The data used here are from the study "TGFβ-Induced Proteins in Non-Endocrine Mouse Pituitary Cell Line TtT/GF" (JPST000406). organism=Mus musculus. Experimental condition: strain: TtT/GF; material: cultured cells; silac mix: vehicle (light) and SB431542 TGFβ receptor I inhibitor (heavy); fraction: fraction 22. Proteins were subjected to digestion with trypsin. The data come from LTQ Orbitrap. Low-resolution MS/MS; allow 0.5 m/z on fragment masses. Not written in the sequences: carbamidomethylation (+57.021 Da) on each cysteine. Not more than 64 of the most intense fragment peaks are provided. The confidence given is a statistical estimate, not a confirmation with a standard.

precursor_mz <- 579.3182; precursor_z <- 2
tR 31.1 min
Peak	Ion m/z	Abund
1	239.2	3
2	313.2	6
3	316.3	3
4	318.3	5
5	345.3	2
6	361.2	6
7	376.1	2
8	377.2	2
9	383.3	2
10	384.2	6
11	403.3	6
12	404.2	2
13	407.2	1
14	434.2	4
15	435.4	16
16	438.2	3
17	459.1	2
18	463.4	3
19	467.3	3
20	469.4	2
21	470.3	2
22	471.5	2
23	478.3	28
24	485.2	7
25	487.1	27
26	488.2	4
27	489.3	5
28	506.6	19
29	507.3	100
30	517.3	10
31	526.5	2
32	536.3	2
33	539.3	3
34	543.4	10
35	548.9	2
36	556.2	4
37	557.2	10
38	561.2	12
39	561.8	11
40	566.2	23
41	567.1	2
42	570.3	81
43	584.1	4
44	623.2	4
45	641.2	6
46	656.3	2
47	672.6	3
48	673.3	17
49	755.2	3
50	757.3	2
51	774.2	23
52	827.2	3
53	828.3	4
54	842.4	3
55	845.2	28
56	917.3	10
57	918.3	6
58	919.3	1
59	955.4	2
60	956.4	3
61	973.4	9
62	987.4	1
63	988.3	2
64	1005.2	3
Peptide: ALQATVGNSYK(+6.02)
ID confidence: 0.99
Modifications: a heavy SILAC label on K11; Molecular formula: C44[13C]6H82N14O17; Calculated monoisotopic mass: 1156.6184 Da; Precursor mass error: +3.0 ppm; Bonds covered: 8 of 10; Order not shown by the fragments: A1-L2, Y10-K11
Labelled peaks:
ion	m/z
y2	316.3
y3	403.3
y4	517.3
y6	673.3
y7	774.2
y8	845.2
y9	973.4
y9(2+)	487.1
b3	313.2
b4	384.2
b5	485.2
b6	584.1
b7	641.2
b8	755.2
b9	842.4
y5-17	557.2
y6-17	656.3
y8-17	828.3
y9-18	955.4
y9-17	956.4
y9-18(2+)	478.3
b5-18	467.3
b6-18	566.2
b7-18	623.2
precursor-18(2+)	570.3
y3 M+1	404.2